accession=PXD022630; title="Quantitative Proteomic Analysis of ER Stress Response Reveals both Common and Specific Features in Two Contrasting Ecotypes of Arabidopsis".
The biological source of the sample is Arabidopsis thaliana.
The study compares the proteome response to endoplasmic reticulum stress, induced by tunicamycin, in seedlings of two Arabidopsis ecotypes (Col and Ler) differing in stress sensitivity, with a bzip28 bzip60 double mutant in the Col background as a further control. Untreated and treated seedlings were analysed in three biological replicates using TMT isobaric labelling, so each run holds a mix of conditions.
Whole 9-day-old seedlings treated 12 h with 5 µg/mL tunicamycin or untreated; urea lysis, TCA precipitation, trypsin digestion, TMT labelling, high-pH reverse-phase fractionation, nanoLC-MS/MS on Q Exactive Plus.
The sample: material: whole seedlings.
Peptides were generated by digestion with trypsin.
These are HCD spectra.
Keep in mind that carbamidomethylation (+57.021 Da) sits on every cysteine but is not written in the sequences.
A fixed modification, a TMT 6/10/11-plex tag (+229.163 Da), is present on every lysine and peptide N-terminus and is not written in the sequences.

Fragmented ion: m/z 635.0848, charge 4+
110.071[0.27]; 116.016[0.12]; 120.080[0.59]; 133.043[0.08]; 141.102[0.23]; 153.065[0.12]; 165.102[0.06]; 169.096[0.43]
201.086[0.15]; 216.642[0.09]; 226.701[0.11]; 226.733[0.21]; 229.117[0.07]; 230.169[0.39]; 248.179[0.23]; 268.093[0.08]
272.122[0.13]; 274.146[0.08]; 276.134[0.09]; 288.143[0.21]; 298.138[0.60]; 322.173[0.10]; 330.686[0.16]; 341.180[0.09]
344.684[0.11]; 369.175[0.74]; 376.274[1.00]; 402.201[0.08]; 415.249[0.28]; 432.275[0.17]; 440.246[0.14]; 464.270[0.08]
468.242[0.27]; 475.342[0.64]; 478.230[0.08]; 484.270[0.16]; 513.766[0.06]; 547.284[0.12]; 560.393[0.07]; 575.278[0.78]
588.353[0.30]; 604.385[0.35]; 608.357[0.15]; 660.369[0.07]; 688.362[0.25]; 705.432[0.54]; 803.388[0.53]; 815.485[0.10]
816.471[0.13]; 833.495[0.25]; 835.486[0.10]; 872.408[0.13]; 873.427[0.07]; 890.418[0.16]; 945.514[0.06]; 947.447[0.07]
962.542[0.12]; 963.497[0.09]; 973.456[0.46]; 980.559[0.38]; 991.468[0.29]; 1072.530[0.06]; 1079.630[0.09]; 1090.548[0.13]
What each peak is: 376.274 y1 +K | 475.342 y2 +V | 604.385 y3 +E | 705.432 y4 +T | 833.495 y5 +Q | 980.559 y6 +F | 1079.630 y7 +V | 415.249 b2 +AN | 575.278 b3 +C | 688.362 b4 +I | 803.388 b5 +D | 890.418 b6 +S | 991.468 b7 +T | 815.485 y5-H2O | 816.471 y5-NH3 | 962.542 y6-H2O | 872.408 b6-H2O | 973.456 b7-H2O | 1072.530 b8-H2O | 547.284 a3 | 660.369 a4 | 141.102 PA-CO internal | 169.096 PA internal | 201.086 AE internal | 229.117 ID internal | 272.122 AEA internal | 276.134 FQ internal | 298.138 PAE internal | 369.175 PAEA internal | 468.242 PAEAV internal | 120.080 immonium F | 133.043 immonium C(cam) | 230.169 whole tag
Match: ANCIDSTVPAEAVFQTEVK (confidence 0.99)
PTMs: only the fixed ones; Formula: C105[13C]8H183N25[15N]2O36S; Mass error: -5.8 ppm; Explained intensity: 73%; Measured neutral mass: 2536.310 Da